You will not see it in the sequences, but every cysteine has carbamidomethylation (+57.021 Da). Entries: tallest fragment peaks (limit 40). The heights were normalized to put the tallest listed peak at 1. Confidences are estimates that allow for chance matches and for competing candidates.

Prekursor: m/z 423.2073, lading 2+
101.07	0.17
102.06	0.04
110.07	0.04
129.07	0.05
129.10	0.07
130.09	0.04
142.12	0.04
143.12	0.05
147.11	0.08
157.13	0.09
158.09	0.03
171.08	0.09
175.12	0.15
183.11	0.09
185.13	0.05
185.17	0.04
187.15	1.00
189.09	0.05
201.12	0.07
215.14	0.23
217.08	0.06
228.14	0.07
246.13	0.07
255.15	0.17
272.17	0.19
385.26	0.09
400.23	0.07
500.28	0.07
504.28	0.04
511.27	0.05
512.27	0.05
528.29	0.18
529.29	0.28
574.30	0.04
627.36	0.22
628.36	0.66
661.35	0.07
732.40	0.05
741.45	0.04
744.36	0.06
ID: TDEDIPR 0.99
Chemical formula: C34H56N10O15
Theoretical neutral mass: 844.3927 Da
Backbone bonds with an ion: 6 of 6
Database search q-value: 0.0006
Source protein: Mitochondrial aspartate-glutamate transporter AGC1 (AGC1, Q5AL11)
Taxon: Candida albicans
Order not fixed by the main ion series: none
What each peak is: 175.12: y1 | 272.17: y2 | 385.26: y3 | 500.28: y4 | 744.36: y6 | 217.08: b2 | 158.09: y1-NH3 | 255.15: y2-NH3 | 189.09: a2 | 102.06: immonium E

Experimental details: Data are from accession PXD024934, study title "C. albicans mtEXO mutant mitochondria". The biological source of the sample is Candida albicans. Sample details: material: isolated mitochondria; extract: FASP trypsin digest. The digesting enzyme was trypsin. The mass spectrometer used was LTQ Orbitrap Elite, with HCD as the fragmentation method.